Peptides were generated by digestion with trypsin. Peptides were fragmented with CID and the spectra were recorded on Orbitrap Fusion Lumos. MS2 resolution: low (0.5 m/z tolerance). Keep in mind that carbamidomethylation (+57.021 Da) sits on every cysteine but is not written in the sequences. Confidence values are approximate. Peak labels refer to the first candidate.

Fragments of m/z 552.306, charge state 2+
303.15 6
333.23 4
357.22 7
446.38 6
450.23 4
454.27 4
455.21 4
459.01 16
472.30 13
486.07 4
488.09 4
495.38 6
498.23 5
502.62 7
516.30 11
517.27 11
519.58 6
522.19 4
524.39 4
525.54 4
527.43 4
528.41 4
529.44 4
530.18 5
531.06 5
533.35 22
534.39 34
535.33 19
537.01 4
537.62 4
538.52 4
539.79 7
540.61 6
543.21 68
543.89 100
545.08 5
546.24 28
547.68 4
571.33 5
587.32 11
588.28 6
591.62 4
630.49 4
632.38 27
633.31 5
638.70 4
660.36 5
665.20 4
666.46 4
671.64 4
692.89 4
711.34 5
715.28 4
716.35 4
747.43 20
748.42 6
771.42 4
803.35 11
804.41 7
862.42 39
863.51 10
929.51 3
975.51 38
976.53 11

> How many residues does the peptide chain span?
It has 10 residues.

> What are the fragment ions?
333.23 [y3 +ASR], 446.38 [y4 +L], 533.35 [y5 +S], 632.38 [y6 +V], 747.43 [y7 +D], 862.42 [y8 +D], 975.51 [y9 +L], 357.22 [b3 +KLD], 472.30 [b4 +D], 571.33 [b5 +V], 771.42 [b7 +SL], 929.51 [b9 +AS], 516.30 [y5-NH3], 454.27 [b4-H2O], 543.21 [precursor-H2O²⁺], 633.31 [y6 13C], 748.42 [y7 13C], 863.51 [y8 13C], 976.53 [y9 13C]

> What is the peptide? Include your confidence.
1. KLDDVSLASR [99%]

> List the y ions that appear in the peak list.
y3, y4, y5, y6, y7, y8 and y9.